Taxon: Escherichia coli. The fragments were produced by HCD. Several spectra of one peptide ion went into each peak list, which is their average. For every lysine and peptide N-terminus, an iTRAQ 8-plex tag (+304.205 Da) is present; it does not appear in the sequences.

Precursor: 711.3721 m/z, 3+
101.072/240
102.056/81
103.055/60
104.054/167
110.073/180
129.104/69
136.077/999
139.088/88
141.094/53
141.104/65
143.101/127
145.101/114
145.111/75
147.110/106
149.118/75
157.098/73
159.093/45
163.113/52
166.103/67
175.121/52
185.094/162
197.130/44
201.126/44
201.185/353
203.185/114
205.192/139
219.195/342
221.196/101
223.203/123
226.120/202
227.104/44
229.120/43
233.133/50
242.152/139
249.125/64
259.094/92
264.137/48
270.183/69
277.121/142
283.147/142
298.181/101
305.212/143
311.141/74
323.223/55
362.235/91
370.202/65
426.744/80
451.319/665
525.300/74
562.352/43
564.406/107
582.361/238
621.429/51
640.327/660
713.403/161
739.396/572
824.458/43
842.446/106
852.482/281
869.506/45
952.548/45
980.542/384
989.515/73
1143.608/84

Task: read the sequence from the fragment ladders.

A precursor at m/z 711.3721 with charge 3+ means a neutral mass of 2131.094 Da.

Stepping through the y ions from the C-terminus, beginning from water plus a proton (19.018):
y1 451.319: +432.301 = K(+304.21)
y2 582.361: +131.042 = M
y3 713.403: +131.042 = M
y4 842.446: +129.043 = E
y5 989.515: +147.069 = F
How far from the last y ion to MH+? 1142.59 = an unread stretch

b-ion ladder, read starting at the N-terminus, from a single proton (1.007):
b1 362.235: +361.228 = G with the terminal +304.21
b2 525.300: +163.065 = Y
b3 640.327: +115.027 = D
b4 739.396: +99.069 = V
b5 852.482: +113.086 = L/I
b6 980.542: +128.060 = Q
b7 1143.608: +163.066 = Y

Peptide matched to the spectrum: GYDVLQYFEMMK, computed mass 2131.094 Da. Note that the steps do not separate L from I.

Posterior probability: 0.99
Labelled peaks: 101.07 = Q immonium, 102.06 = E immonium, 104.05 = M immonium, 136.08 = Y immonium, 242.15 = internal-LQ, 249.13 = internal-FE-28, 277.12 = internal-FE, 283.15 = internal-YF-28, 305.21 = cleaved tag, 311.14 = internal-YF, 362.24 = b1, 451.32 = y1, 525.30 = b2, 582.36 = y2, 640.33 = b3, 713.40 = y3, 739.40 = b4, 842.45 = y4, 852.48 = b5, 952.55 = a6, 980.54 = b6, 989.52 = y5, 1143.61 = b7